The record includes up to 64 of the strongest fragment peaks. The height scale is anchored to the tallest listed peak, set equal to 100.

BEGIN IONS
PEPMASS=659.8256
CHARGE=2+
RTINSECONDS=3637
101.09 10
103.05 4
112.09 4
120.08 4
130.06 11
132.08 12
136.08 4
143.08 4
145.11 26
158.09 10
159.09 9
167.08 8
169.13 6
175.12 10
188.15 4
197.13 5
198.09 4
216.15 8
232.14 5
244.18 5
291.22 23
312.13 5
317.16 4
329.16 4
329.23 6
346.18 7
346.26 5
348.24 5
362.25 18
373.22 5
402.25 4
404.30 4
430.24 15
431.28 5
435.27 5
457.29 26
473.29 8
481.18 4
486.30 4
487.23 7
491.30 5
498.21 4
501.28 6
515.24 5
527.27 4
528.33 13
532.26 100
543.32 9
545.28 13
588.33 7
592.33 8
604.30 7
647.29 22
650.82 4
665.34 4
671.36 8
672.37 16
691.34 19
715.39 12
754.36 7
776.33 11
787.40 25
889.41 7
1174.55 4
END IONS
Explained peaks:
y1 +R: 175.12
y2 +G: 232.14
y3 +N: 346.18
y4 +W: 532.26
y5 +D: 647.29
y6 +E: 776.33
y7 +L: 889.41
b1 +(+144.10)-V: 244.18
b2 +E(+57.02): 430.24
b3 +L: 543.32
b4 +E: 672.37
b5 +D: 787.40
y1-NH3: 158.09
y3-NH3: 329.16
y4-NH3: 515.24
a2: 402.25
precursor-H2O++: 650.82
Imm-R-NH3: 112.09
Imm-W: 159.09
tag ion: 145.11
First choice: (+144.10)-VE(+57.02)LEDWNGR
Confidence: 90%
Molecular formula: C54[13C]3H87N16[15N]O19 | Theoretical neutral mass: 1317.6435 Da | Mass error: -5.2 ppm | Explained intensity: 47% | Protein match: Fibrinogen gamma chain (FGG, P02679) | Taxon: Homo sapiens | Precursor neutral mass: 1317.637 Da | Residues the ladder does not order: none

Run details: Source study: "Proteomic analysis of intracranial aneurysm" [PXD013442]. Organism of origin: Homo sapiens. Experimental condition: material: brain vessel tissue; groups in itraq mix: control and three intracranial aneurysm subgroups (pooled). Digestion was done with trypsin. Peptides were fragmented with HCD and the spectra were recorded on LTQ Orbitrap.